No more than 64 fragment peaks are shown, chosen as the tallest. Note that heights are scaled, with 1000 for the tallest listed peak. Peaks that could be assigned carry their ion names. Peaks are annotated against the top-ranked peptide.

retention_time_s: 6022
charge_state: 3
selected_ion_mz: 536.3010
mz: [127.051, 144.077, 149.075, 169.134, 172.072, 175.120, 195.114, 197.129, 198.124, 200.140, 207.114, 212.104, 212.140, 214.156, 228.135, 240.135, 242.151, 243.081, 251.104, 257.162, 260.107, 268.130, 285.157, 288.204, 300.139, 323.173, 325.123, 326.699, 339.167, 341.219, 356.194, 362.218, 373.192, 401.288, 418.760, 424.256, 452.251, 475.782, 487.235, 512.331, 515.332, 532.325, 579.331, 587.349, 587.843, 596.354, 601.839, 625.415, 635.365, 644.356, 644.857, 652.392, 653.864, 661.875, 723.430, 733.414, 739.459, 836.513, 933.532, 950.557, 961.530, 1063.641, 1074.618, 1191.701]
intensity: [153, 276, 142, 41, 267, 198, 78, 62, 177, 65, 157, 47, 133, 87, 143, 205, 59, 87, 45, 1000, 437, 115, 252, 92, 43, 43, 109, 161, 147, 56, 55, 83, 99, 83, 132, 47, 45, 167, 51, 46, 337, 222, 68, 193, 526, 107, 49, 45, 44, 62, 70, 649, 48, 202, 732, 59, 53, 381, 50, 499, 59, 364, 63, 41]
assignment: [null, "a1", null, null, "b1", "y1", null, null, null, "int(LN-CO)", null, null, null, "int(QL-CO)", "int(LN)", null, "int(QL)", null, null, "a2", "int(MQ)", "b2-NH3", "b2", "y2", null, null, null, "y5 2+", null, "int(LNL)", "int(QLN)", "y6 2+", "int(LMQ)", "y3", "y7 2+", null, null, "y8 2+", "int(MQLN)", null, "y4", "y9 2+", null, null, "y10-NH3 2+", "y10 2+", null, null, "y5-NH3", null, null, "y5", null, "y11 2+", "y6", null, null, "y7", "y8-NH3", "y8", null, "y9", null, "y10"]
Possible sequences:
1. (cam)-NLMQLNLAHNILR	probable
Elemental formula: C69H119N23O19S; Calculated monoisotopic mass: 1605.8773 Da; Share of listed intensity explained: 76%; Source protein: Prolargin (PRELP, P51888); Protein positions: 222-234; Precursor neutral mass: 1605.881 Da

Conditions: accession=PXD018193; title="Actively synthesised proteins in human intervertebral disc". The sample material stems from Homo sapiens. Experimental condition: material: annulus fibrosus; clinical group: adolescent idiopathic scoliosis (young, non-degenerated); treatment: ex vivo explant culture with heavy arginine and lysine in hypoxia (1% oxygen); time: 7 days; medium: arginine- and lysine-free alpha-MEM with 10% dialysed FBS, Arg6 and Lys4. The proteins were cleaved with trypsin. Which instrument and fragmentation? Orbitrap Fusion Lumos and HCD.